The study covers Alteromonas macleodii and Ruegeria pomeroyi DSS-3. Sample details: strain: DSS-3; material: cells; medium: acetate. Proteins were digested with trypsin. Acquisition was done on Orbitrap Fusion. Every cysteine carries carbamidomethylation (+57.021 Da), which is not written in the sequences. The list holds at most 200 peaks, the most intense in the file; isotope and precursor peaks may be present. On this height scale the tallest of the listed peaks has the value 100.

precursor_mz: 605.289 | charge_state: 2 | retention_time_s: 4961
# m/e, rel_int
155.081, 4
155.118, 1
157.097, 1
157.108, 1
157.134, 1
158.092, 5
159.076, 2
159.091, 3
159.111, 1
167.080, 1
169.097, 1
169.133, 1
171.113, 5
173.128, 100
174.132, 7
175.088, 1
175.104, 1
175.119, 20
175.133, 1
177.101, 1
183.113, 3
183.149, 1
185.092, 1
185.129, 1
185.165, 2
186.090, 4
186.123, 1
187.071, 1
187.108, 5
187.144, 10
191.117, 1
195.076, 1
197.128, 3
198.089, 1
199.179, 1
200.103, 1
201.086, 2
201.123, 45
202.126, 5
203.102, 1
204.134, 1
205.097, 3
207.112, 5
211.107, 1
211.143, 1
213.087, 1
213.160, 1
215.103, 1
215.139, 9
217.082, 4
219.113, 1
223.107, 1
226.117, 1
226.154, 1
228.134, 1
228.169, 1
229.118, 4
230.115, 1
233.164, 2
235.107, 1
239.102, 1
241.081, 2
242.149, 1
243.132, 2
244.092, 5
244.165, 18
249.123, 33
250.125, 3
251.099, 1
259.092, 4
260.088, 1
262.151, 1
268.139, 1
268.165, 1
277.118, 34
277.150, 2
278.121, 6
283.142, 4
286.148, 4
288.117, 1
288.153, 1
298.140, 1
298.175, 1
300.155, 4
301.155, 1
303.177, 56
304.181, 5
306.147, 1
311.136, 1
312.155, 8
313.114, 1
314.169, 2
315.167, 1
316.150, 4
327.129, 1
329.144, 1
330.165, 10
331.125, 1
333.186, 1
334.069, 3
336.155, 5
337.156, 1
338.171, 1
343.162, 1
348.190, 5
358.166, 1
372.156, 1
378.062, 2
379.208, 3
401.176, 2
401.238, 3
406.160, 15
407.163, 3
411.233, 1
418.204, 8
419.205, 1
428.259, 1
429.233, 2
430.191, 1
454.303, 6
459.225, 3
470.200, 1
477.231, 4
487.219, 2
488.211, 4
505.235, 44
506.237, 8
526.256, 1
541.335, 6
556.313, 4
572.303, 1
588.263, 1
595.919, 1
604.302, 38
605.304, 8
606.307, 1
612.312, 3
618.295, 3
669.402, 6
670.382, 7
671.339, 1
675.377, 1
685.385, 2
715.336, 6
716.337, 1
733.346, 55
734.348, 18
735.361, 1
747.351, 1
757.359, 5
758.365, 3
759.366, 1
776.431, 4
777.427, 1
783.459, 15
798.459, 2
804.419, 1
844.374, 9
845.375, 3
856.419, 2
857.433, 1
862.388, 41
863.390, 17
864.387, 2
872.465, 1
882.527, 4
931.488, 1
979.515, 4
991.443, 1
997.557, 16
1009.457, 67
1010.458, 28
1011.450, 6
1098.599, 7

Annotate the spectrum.
157.108 (y1-H2O); 158.092 (y1-NH3); 159.111 (int. VS-CO); 169.097 (int. VS-H2O); 173.128 (a2); 174.132 (a2 isotope); 175.119 (y1); 183.113 (b2-H2O); 187.108 (int. VS); 201.123 (b2); 202.126 (b2 isotope); 211.107 (int. EV-H2O); 229.118 (int. EV); 241.081 (int. EE-H2O); 244.092 (int. DGA); 249.123 (int. FE-CO); 250.125 (int. FE-CO isotope); 259.092 (int. EE); 260.088 (int. SDG); 277.118 (int. FE); 278.121 (int. FE isotope); 286.148 (y3-NH3); 298.140 (int. EVS-H2O); 303.177 (y3); 304.181 (y3 isotope); 316.150 (int. EVS); 331.125 (int. SDGA); 348.190 (b3); 401.176 (y4-NH3); 406.160 (int. FEE); 407.163 (int. FEE isotope); 418.204 (y4); 419.205 (y4 isotope); 459.225 (b4-H2O); 477.231 (b4); 488.211 (y5-NH3); 505.235 (y5); 506.237 (y5 isotope); 588.263 (b5-H2O); 715.336 (y7-H2O); 716.337 (y7-H2O isotope); 733.346 (y7); 734.348 (y7 isotope); 844.374 (y8-H2O); 845.375 (y8-H2O isotope); 862.388 (y8); 863.390 (y8 isotope); 864.387 (y8 2nd isotope); 991.443 (y9-H2O); 1009.457 (y9); 1010.458 (y9 isotope)

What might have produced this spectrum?
SIFEEVSDGAR - very high